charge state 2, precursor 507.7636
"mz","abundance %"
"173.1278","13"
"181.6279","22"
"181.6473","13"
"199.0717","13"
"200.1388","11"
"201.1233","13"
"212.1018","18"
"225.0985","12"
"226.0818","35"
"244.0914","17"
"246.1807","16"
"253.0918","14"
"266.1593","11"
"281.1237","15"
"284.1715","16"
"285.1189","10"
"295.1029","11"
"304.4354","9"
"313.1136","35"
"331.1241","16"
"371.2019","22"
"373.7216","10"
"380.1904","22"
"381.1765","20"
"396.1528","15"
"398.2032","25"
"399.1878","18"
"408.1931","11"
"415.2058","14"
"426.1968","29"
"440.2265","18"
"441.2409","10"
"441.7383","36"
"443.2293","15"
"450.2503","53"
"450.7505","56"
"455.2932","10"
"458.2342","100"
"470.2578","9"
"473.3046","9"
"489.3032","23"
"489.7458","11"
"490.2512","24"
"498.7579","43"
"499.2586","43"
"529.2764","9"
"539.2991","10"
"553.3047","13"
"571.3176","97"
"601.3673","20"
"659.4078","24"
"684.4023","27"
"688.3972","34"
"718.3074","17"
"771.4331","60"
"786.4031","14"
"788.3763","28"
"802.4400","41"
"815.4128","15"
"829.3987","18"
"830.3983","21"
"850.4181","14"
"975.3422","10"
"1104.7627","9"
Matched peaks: 284.1715 y2, 371.2019 y3, 458.2342 y4, 571.3176 y5, 684.4023 y6, 771.4331 y7, 244.0914 b2, 331.1241 b3, 266.1593 y2-H2O, 440.2265 y4-H2O, 553.3047 y5-H2O, 226.0818 b2-H2O, 313.1136 b3-H2O, 426.1968 b4-H2O, 498.7579 precursor-H2O++, 173.1278 SL-CO internal, 201.1233 SL internal, 225.0985 SH internal, 499.2586 precursor-H2O++ isotope
ID: ENSLISSHK
ID confidence: very strong
Close rivals: none close
PTMs: none
Theoretical neutral mass: 1013.5142 Da
Precursor mass error: -1.5 ppm
Organism: Saccharomyces cerevisiae
Observed mass: 1013.513 Da
Stretches of unproven order: E1-N2, H8-K9

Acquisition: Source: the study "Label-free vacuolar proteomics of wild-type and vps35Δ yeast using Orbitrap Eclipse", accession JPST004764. The origin of the sample is Saccharomyces cerevisiae. enzyme=trypsin. Recorded with HCD fragmentation (instrument: Orbitrap Eclipse).